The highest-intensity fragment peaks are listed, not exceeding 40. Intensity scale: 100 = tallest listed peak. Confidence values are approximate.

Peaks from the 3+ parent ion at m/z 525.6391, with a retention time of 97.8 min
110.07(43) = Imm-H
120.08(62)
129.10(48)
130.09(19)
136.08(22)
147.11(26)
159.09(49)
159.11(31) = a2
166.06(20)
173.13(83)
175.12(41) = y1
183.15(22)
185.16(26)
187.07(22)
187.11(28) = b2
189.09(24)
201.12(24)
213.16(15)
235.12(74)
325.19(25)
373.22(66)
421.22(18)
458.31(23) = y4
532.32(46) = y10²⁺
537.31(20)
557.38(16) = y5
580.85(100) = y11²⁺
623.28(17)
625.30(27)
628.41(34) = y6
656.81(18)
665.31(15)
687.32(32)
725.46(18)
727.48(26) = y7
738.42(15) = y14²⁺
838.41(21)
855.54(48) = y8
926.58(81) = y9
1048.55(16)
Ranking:
1. VSLDPHAQVAVGILR [very strong, 99%]
Elemental formula: C70H119N21O20; Calculated monoisotopic mass: 1573.8940 Da; Error: +0.9 ppm; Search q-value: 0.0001; Taxon: Mus musculus; Precursor neutral mass: 1573.895 Da; Stretches of unproven order: L3-D4, G12-L14

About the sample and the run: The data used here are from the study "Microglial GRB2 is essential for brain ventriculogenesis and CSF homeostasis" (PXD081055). Species of origin: Mus musculus. Experimental condition: material: whole brain; genotype: wild type (Grb2 fl/fl control). Digestion: trypsin. Data were collected with HCD fragmentation on Q Exactive Plus.